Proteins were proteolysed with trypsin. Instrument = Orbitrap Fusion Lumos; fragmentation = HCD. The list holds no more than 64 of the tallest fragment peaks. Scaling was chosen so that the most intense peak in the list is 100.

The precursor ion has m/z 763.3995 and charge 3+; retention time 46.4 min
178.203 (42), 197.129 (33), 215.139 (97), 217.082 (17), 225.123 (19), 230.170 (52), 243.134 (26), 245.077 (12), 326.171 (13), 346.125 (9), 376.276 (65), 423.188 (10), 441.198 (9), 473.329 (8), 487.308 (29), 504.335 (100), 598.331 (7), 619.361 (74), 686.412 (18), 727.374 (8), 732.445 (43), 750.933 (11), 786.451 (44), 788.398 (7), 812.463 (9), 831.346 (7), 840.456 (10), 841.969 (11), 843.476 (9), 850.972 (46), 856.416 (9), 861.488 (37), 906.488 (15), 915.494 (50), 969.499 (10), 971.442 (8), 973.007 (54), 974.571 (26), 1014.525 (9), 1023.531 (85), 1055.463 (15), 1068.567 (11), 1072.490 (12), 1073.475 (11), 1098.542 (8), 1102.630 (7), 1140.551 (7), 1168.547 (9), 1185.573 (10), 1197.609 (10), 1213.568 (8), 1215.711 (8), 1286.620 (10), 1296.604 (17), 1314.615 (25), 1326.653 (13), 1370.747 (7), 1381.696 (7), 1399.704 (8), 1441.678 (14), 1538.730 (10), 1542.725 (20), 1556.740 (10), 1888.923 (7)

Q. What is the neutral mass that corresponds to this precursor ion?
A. Taking the proton mass 1.00728 off the m/z and then multiplying by 3 gives 2287.177 Da.

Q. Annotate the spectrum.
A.
376.276 y1
504.335 y2
619.361 y3
732.445 y4
861.488 y5
974.571 y6
1102.630 y7
1215.711 y8
686.412 y9++
750.933 y10++
786.451 y11++
850.972 y12++
915.494 y13++
973.007 y14++
1023.531 y15++
243.134 b2
1073.475 b9
1314.615 b11
1556.740 b13
487.308 y2-NH3
843.476 y5-H2O
841.969 y12-H2O++
906.488 y13-H2O++
1014.525 y15-H2O++
225.123 b2-H2O
326.171 b3-H2O
441.198 b4-H2O
1055.463 b9-H2O
1168.547 b10-H2O
1296.604 b11-H2O
1538.730 b13-H2O
215.139 a2
1286.620 a11
217.082 int(TD)
245.077 int(DE)
346.125 int(TDE)
230.170 tag ion

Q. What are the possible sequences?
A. ELTDEEAERLQLEIDQK(tmt), probability 99%